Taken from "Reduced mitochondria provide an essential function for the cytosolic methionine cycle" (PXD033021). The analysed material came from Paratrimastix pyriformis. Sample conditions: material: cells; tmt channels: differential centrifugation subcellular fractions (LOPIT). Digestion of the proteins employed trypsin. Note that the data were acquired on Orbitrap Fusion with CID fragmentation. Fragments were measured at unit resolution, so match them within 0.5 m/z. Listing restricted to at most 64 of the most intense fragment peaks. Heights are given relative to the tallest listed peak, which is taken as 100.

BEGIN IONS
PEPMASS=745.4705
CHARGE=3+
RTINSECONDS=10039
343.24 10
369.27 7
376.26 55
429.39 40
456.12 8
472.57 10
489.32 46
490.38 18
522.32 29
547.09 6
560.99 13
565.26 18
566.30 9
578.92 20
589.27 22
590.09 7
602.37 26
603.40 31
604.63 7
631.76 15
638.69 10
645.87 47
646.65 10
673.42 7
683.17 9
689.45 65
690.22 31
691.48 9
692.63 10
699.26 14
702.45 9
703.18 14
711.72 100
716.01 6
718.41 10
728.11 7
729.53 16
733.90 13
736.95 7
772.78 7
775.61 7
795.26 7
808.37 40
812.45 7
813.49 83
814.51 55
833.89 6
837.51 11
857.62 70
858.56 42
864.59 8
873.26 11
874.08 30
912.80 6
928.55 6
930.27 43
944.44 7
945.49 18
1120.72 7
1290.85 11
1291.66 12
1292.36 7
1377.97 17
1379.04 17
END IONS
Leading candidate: [TMT6plex]-LPYPLPPLGLSPSALLK[TMT6plex]
Probability correct: 99%
Modified residues: a TMT 6/10/11-plex tag on the N-terminus and a TMT 6/10/11-plex tag on K17; Theoretical neutral mass: 2233.3856 Da; Precursor error: +1.8 ppm; Explained intensity: 61%; Cleavages seen: 11 of 16; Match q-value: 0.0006; Neutral mass: 2233.390 Da; Residues the ladder does not order: P2-Y3, P4-L5, P6-L8, P12-S13
Marked peaks:
376.26	y1
489.32	y2
602.37	y3
673.42	y4
857.62	y6
429.39	y6²⁺
944.44	y7
711.72	y12²⁺
343.24	b1
603.40	b3
813.49	b5
1120.72	b8
560.99	b8²⁺
589.27	b9²⁺
1290.85	b10
645.87	b10²⁺
689.45	b11²⁺
930.27	b16²⁺
702.45	y12-H2O²⁺
864.59	b15-H2O²⁺
490.38	y2+i
814.51	b5+i
858.56	y6+i